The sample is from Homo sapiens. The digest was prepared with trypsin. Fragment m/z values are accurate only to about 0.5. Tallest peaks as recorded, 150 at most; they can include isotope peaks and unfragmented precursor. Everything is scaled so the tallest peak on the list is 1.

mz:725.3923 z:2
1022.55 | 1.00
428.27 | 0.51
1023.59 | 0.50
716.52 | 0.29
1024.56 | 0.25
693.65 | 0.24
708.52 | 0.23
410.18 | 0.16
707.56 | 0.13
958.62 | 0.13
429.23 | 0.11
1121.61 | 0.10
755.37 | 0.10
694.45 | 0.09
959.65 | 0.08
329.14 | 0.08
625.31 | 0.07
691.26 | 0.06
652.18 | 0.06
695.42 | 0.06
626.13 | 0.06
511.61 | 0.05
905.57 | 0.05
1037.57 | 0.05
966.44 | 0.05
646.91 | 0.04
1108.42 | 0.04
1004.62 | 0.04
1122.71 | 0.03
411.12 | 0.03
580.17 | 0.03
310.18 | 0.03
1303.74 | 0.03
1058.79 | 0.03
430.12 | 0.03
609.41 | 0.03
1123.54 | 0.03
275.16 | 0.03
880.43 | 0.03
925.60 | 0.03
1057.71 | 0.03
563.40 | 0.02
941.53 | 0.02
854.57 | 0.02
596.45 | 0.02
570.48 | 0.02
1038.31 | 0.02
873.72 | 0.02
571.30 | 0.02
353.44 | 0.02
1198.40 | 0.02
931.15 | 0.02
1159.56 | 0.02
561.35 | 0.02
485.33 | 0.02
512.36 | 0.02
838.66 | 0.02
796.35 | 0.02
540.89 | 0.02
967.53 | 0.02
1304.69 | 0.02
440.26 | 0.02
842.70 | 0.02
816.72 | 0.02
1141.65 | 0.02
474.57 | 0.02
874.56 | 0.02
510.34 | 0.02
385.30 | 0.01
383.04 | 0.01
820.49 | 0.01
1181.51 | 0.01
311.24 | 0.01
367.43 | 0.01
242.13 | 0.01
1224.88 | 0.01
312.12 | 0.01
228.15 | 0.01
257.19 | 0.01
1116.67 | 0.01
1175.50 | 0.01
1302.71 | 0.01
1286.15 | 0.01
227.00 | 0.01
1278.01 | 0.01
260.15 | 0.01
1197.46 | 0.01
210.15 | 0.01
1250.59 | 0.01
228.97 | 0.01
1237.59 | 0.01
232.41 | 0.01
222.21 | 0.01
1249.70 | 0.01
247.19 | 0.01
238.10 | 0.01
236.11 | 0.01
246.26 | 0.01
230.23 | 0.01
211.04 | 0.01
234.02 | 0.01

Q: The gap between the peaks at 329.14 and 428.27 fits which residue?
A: Here the gap is 99.13, a match for valine (V) with its residue mass of 99.07.

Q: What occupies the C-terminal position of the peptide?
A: Lysine [K].

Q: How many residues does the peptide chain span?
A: The peptide has 13 residues.

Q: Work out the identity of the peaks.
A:
y9 1022.55
b4 428.27
y9 13C 1023.59
precursor-H2O²⁺ 716.52
b4-H2O 410.18
b4 13C 429.23
y10 1121.61
y6 755.37
b3 329.14
y11²⁺ 625.31
b7 695.42
y10 13C 1122.71
b4-H2O 13C 411.12
b12 1303.74
b9 880.43
y8 925.60
y7 854.57
b6 596.45
y10²⁺ 561.35
b12 13C 1304.69

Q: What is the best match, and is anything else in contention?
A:
1. AEKVPAVANYIM(ox)K, very strong